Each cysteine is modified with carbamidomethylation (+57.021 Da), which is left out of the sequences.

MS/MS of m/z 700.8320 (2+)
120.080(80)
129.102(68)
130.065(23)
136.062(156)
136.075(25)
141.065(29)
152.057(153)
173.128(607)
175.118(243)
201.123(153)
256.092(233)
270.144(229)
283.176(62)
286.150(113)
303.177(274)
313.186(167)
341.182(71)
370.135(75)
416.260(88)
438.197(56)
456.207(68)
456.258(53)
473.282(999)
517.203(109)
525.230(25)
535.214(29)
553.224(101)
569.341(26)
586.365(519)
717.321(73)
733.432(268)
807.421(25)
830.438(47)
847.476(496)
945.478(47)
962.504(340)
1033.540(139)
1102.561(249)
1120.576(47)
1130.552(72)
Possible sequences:
  SLS[+79.9663]ADNFIGIQR 95%
Elemental formula: C57H94N17O22P
Calculated monoisotopic mass: 1399.6497 Da
Mass error: -0.2 ppm
Share of listed intensity explained: 77%
Backbone bonds with an ion: 10 of 11
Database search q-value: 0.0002
From protein: Cyclin-Y-like protein 1 (Ccnyl1, D3YUJ3)
Species: Mus musculus
Order taken from the database: S1-L2
Fragment matches: 120.08 = immonium F, 173.13 = a2, 175.12 = y1, 201.12 = b2, 270.14 = b3-H3PO4, 286.15 = y2-NH3, 303.18 = y2, 341.18 = b4-H3PO4, 416.26 = y3, 456.21 = b5-H3PO4, 456.26 = y4-NH3, 473.28 = y4, 569.34 = y5-NH3, 586.37 = y5, 717.32 = b7-H3PO4, 733.43 = y6, 847.48 = y7, 945.48 = y8-NH3, 962.50 = y8, 1033.54 = y9, 1102.56 = y10-H3PO4

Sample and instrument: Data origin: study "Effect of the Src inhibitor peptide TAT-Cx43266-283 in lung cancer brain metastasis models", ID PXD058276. The sample originates from Mus musculus. Conditions of this sample: extract: phosphopeptides (titanium dioxide enrichment). Digestion protease: trypsin. Analysis was carried out on Q Exactive.